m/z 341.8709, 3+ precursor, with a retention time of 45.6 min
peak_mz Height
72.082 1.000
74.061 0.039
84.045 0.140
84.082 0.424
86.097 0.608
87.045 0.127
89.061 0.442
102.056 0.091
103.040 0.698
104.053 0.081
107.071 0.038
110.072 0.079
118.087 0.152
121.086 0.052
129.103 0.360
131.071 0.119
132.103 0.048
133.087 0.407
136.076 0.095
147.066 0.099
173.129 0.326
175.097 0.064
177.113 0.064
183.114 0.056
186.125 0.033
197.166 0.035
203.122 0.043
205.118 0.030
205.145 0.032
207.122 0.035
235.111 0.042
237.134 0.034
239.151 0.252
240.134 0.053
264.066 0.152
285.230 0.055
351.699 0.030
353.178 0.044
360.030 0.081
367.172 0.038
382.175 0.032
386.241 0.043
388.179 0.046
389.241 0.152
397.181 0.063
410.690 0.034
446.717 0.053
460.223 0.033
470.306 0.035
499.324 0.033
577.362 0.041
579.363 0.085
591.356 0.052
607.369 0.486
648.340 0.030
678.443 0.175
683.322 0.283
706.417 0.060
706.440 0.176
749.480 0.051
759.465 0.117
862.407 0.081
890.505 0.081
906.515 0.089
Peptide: SILRHVAEV, probable, 95%
Calculated mass: 1022.5873 Da | Protein match: Eukaryotic translation initiation factor 2 subunit 1 (EIF2S1, P05198) | Protein positions: 110-118 | Taxon: Homo sapiens
Ion assignments: 72.082 = immonium V, 84.045 = immonium E-H2O, 86.097 = immonium L/I, 102.056 = immonium E, 110.072 = immonium H, 118.087 = y1, 173.129 = a2, 183.114 = b2-H2O, 389.241 = b7++, 470.306 = b4, 607.369 = b5, 678.443 = a6, 706.440 = b6, 759.465 = b7-H2O, 906.515 = b8

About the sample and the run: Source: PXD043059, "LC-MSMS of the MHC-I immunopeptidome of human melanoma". The material is from Homo sapiens. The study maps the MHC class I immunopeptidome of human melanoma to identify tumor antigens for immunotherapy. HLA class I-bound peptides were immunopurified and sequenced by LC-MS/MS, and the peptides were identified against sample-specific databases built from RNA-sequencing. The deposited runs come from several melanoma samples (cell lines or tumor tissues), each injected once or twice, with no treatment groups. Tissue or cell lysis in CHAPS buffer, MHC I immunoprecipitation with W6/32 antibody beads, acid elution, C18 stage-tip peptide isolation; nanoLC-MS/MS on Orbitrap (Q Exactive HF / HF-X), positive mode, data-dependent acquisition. The peptides under study were measured in the absence of a protease digestion step.